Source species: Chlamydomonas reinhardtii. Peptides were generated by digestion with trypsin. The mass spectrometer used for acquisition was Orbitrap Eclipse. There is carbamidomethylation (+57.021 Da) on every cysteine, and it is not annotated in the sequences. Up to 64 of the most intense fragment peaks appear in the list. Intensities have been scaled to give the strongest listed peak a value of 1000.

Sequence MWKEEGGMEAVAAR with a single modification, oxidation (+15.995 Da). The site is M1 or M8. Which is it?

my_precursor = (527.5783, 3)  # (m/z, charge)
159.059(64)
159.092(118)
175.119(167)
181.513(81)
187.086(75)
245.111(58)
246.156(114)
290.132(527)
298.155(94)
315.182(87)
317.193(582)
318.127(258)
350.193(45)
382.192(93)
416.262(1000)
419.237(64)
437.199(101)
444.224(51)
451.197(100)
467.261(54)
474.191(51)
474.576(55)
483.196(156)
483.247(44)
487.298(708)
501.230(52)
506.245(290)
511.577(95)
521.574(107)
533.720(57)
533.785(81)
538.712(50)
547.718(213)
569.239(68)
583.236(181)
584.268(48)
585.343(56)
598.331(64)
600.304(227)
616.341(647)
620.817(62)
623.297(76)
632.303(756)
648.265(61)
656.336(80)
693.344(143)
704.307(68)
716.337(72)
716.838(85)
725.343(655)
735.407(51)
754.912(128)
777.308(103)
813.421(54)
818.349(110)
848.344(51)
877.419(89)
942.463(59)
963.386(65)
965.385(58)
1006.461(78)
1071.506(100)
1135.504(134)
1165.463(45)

Modification at M8 explains b2 at 318.127, y12++ at 632.303 and y13++ at 725.343; modification at M1 does not. The modification is placed on M8, which gives MWKEEGGM[+15.9949]EAVAAR.

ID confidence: firm
Ion assignments: 416.262: y4, 632.303: y12++, 487.298: y5, 725.343: y13++, 616.341: y6, 317.193: y3, 290.132: a2, 506.245: p-CH4SO+++, 318.127: b2, 600.304: y12-CH4SO++, 547.718: b9++, 583.236: b10++, 175.119: y1, 483.196: b8++, 693.344: y13-CH4SO++, 1135.504: y11, 159.092: immonium W, 246.156: y2, 818.349: b7, 521.574: p-H2O+++, 1071.506: y11-CH4SO, 382.192: y7++, 877.419: y9, 315.182: int WK, 716.838: y13-H2O++ 13C, 1006.461: y10, 623.297: y12-H2O++, 716.337: y13-H2O++, 704.307: b5, 598.331: y6-H2O, 942.463: y10-CH4SO, 965.385: b8, 813.421: y9-CH4SO, 444.224: int WKE, 474.191: b8-H2O++, 538.712: b9-H2O++, 1165.463: b10, 350.193: y7-CH4SO++